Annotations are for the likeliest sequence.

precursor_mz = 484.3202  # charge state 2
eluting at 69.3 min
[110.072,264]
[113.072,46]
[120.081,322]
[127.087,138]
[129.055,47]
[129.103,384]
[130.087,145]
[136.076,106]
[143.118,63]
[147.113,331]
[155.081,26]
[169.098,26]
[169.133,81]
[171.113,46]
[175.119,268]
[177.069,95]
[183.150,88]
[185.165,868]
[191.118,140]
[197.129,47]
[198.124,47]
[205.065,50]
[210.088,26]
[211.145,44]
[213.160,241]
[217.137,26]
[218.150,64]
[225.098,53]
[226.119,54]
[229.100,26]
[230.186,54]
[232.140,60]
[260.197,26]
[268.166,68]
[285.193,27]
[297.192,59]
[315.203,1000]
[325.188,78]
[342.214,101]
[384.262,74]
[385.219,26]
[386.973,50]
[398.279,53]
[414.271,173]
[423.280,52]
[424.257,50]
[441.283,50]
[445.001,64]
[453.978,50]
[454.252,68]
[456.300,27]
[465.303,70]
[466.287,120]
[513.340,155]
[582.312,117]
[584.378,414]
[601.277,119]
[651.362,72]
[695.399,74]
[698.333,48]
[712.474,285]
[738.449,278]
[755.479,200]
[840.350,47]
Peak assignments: y1+ = 147.113; y2+ = 218.150; y3+ = 315.203; y4+ = 414.271; y5+ = 513.340; y6+ = 584.378; y7+ = 712.474; b3+ = 384.262; y1-H2O+ = 129.103; y1-NH3+ = 130.087; y3-H2O+ = 297.192; int VPA = 268.166; int KAVV = 398.279
Sequence: [+43.0058]-VIKAVVPAK (90%); or VIK[+43.0058]AVVPAK (5%)
The doubt is over which residue is modified.
Mods: carbamylation on the N-terminus | Molecular formula: C45H82N12O11 | Explained intensity: 38% | Cleavages seen: 7 of 8 | Species: Homo sapiens | Residues the ladder does not order: V1-I2

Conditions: Organism(s): Homo sapiens. Recorded for this sample: strain: HEK293T; material: cells; method: Q Exactive, data-dependent MS/MS. Proteolysis was carried out with trypsin. The method of fragmentation was HCD.